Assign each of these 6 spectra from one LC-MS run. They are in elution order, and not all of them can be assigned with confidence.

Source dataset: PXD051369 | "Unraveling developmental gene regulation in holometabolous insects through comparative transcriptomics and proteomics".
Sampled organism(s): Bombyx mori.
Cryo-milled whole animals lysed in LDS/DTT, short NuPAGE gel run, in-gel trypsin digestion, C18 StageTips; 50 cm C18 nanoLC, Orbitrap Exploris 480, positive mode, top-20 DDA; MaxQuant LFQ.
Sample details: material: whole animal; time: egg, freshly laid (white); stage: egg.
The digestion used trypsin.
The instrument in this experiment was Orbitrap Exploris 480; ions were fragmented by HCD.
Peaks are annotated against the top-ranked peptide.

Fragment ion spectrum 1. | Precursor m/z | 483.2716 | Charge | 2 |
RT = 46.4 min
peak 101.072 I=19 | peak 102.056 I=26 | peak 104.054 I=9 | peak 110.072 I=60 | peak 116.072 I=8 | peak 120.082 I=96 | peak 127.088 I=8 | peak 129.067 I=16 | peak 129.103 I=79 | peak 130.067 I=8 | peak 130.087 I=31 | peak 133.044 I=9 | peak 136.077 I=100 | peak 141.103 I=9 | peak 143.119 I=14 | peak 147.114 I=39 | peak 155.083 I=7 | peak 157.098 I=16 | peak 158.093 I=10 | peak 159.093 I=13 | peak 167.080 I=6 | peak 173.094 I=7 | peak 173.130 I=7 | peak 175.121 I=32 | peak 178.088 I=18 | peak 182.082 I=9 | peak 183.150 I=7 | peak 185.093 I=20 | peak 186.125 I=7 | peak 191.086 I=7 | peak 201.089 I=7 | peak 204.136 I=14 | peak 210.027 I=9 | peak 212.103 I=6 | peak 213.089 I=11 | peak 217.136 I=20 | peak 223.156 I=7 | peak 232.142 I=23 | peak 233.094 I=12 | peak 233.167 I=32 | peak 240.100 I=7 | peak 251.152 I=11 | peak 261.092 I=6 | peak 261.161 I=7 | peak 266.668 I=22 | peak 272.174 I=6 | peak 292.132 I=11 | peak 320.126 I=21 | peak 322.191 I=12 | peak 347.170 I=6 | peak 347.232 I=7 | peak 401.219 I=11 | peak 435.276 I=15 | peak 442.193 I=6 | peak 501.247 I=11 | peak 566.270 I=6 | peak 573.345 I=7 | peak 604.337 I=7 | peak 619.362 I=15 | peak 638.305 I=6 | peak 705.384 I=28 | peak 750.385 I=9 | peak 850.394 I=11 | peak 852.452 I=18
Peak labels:
m/z 101.072: imm Q
m/z 102.056: imm E
m/z 120.082: imm F
m/z 129.103: y1-H2O
m/z 130.087: y1-NH3
m/z 147.114: y1
m/z 233.167: a2
m/z 261.161: b2
m/z 347.232: y3
m/z 604.337: y5
m/z 705.384: y6
m/z 852.452: y7
Interpretation: IFTEQTVK (prob. 98%)
Calculated mass: 964.5229 Da
Explained intensity: 35%
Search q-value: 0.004

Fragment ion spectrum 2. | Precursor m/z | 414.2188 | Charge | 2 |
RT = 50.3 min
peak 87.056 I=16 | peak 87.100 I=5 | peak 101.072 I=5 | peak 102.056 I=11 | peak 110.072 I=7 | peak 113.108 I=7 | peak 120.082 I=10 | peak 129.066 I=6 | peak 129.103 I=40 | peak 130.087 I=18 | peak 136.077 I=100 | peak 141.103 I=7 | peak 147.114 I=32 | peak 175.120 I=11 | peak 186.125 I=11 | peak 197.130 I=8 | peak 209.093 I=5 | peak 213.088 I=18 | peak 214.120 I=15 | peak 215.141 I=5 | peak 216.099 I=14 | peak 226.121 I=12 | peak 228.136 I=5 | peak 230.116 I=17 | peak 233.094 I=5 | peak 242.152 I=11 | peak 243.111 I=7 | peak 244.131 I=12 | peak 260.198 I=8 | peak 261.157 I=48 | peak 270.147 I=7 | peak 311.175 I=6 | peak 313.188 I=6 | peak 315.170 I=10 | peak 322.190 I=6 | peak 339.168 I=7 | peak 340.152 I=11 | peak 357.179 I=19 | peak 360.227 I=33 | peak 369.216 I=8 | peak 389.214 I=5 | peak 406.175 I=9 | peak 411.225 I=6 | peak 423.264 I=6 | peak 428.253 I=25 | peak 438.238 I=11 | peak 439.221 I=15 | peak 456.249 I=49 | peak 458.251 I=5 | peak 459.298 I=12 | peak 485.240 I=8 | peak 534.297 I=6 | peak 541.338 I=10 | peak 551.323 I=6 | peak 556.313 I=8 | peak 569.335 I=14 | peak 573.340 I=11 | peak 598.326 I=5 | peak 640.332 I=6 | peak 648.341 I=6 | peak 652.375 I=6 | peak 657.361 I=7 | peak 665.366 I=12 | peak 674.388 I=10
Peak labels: no ion series assigned
Interpretation: no peptide assigned

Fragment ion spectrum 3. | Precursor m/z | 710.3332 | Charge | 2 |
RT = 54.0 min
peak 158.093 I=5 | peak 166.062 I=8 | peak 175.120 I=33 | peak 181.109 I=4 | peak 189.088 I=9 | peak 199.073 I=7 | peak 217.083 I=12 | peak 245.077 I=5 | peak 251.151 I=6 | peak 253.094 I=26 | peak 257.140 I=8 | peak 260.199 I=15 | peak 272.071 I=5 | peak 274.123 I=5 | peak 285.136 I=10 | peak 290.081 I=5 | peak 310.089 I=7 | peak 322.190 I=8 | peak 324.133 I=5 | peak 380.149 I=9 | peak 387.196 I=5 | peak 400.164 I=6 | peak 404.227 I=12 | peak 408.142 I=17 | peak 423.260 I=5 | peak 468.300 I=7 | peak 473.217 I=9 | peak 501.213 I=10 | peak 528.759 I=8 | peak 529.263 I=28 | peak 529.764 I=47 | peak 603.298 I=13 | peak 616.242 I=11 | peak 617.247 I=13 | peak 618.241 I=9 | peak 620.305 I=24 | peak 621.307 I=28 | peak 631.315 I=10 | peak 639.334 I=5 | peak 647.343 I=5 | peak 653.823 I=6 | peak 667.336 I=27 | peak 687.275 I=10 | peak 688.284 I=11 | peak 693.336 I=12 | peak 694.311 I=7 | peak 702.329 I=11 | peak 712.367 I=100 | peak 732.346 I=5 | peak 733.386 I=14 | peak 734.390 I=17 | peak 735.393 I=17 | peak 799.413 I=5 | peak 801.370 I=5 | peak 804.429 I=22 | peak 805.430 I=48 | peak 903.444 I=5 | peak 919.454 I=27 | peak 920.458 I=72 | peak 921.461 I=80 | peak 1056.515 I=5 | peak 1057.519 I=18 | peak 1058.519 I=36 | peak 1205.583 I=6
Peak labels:
m/z 158.093: y1-NH3
m/z 175.120: y1
m/z 189.088: a2
m/z 199.073: b2-H2O
m/z 217.083: b2
m/z 324.133: HDA internal
m/z 387.196: y3-NH3
m/z 400.164: FHD internal
m/z 404.227: y3
m/z 473.217: a4
m/z 501.213: b4
m/z 528.759: y9^2+
m/z 616.242: b5
m/z 620.305: y5
m/z 687.275: b6
m/z 733.386: y6
m/z 804.429: y7
m/z 919.454: y8
m/z 1056.515: y9
Interpretation: N[Deamidated]TFHDAISETQR (prob. 98%)
Calculated mass: 1418.6426 Da
Explained intensity: 23%
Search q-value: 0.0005
Protein match: Egg-specific protein (693022, Q17219)
Position in protein: 171-182
Taxon: Bombyx mori

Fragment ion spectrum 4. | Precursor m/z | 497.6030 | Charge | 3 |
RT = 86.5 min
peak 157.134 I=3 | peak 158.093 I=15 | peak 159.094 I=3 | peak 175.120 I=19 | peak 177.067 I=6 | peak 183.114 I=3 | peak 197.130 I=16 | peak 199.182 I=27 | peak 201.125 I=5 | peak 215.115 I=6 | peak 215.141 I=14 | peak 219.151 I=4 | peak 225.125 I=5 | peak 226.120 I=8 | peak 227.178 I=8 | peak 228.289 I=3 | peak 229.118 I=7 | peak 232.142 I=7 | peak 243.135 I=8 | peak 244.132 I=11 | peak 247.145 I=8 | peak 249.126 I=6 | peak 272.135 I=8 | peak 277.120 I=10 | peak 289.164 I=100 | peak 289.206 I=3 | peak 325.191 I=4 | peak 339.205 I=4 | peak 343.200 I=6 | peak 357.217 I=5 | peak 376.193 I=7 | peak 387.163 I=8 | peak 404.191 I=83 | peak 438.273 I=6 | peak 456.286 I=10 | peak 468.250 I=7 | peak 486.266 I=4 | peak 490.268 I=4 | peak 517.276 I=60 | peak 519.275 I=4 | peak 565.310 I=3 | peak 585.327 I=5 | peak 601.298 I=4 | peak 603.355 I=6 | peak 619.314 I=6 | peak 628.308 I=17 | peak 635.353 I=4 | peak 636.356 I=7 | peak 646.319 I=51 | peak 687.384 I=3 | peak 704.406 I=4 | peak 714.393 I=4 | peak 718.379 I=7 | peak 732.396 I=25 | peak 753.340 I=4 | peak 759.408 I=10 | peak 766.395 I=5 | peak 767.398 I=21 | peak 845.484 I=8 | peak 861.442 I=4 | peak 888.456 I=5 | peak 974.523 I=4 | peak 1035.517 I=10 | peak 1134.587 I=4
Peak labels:
m/z 158.093: y1-NH3
m/z 159.094: y1-NH3 13C
m/z 175.120: y1
m/z 201.125: a2
m/z 215.115: y2-NH3
m/z 215.141: EI-CO internal
m/z 219.151: VF-CO internal
m/z 225.125: EI-H2O internal
m/z 229.118: b2
m/z 232.142: y2
m/z 243.135: EI internal
m/z 244.132: DK internal
m/z 247.145: VF internal
m/z 249.126: FE-CO internal
m/z 272.135: y3-NH3
m/z 277.120: FE internal
m/z 289.164: y3
m/z 339.205: b3-H2O
m/z 343.200: DKV internal
m/z 357.217: b3
m/z 387.163: y4-NH3
m/z 404.191: y4
m/z 438.273: b4-H2O
m/z 456.286: b4
m/z 490.268: DKVF internal
m/z 517.276: y5
m/z 603.355: b5
m/z 628.308: y6-H2O
m/z 646.319: y6
m/z 704.406: a6
m/z 714.393: b6-H2O
m/z 732.396: b6
m/z 759.408: y7
m/z 845.484: b7
m/z 888.456: y8
m/z 974.523: b8
m/z 1035.517: y9
m/z 1134.587: y10
Interpretation: IDKVFEIEIDGGR (prob. 99%)
Calculated mass: 1489.7777 Da
Explained intensity: 76%
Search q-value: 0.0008

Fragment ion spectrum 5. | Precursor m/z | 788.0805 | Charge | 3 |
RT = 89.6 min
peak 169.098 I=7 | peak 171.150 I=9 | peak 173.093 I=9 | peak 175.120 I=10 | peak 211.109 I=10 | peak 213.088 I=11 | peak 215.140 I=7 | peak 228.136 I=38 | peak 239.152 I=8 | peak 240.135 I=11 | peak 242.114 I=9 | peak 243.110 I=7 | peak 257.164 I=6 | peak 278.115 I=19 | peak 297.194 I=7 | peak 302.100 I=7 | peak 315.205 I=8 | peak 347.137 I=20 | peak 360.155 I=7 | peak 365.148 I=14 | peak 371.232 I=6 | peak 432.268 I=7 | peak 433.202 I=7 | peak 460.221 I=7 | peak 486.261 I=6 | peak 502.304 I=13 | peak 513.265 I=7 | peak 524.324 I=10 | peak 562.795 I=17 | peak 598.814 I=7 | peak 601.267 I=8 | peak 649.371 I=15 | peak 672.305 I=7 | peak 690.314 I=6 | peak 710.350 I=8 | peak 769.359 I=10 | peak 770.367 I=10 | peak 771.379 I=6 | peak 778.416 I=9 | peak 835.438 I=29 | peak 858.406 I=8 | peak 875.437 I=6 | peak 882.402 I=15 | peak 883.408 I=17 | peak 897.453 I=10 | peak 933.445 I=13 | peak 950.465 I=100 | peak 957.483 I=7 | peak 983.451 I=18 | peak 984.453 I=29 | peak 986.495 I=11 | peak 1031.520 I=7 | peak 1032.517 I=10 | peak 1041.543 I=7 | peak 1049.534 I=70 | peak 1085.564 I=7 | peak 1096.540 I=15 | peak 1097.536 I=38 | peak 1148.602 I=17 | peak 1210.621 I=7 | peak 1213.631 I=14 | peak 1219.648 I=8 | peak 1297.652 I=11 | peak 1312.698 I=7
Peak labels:
m/z 169.098: PA internal
m/z 173.093: AT internal
m/z 211.109: b2-NH3
m/z 213.088: PD internal
m/z 228.136: b2
m/z 243.110: NQ internal
m/z 257.164: QK internal
m/z 297.194: KPA internal
m/z 302.100: N[Deamidated]GE internal
m/z 360.155: PDF internal
m/z 371.232: y3-NH3
m/z 502.304: y4
m/z 524.324: b5
m/z 562.795: b11-H2O^2+
m/z 649.371: y5
m/z 778.416: y6
m/z 835.438: y7
m/z 933.445: y8-NH3
m/z 950.465: y8
m/z 1031.520: y9-H2O
m/z 1032.517: y9-NH3
m/z 1041.543: b10
m/z 1049.534: y9
m/z 1148.602: y10
m/z 1213.631: b12
m/z 1219.648: y11
m/z 1312.698: b13
Interpretation: VQKPAPDFSATAVVN[Deamidated]GEFNQLK picked at isotope +1 (prob. 90%)
Calculated mass: 2360.2012 Da
Explained intensity: 53%
Protein match: thioredoxin-dependent peroxiredoxin (Q1HPQ1)
Position in protein: 36-57
Taxon: Bombyx mori

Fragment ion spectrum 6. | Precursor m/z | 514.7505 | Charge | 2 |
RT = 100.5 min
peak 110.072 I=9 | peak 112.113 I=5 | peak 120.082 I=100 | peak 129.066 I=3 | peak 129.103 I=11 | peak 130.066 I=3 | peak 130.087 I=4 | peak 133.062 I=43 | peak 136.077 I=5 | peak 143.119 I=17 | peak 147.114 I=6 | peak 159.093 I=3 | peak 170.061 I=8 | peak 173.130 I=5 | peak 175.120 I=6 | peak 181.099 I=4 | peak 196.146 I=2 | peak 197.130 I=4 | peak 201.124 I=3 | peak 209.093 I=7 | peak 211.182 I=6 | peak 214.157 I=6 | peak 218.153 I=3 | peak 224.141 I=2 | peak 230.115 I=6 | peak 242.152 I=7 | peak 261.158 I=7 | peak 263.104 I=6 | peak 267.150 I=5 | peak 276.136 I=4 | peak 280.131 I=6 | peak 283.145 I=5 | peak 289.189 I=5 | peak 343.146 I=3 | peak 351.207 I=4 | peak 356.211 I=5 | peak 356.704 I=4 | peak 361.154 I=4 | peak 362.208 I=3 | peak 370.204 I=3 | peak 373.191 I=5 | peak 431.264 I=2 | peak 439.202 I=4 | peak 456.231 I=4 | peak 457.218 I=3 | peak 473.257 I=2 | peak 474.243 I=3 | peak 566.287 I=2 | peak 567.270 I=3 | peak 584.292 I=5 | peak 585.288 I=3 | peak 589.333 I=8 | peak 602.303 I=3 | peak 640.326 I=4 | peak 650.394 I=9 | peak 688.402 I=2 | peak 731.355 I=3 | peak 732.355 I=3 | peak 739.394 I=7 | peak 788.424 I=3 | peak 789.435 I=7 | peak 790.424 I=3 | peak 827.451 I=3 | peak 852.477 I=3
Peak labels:
m/z 120.082: imm F
m/z 133.062: y1
m/z 214.157: a2
m/z 224.141: b2-H2O
m/z 230.115: TQ internal
m/z 242.152: b2
m/z 263.104: y2-NH3
m/z 276.136: QF internal
m/z 280.131: y2
m/z 343.146: MTQ-H2O internal
m/z 361.154: MTQ internal
m/z 373.191: b3
m/z 456.231: b4-H2O
m/z 457.218: b4-NH3
m/z 474.243: b4
m/z 584.292: b5-H2O
m/z 602.303: b5
m/z 731.355: b6-H2O
Interpretation: QIMTQFFN (prob. 99%)
Calculated mass: 1027.4797 Da
Explained intensity: 49%
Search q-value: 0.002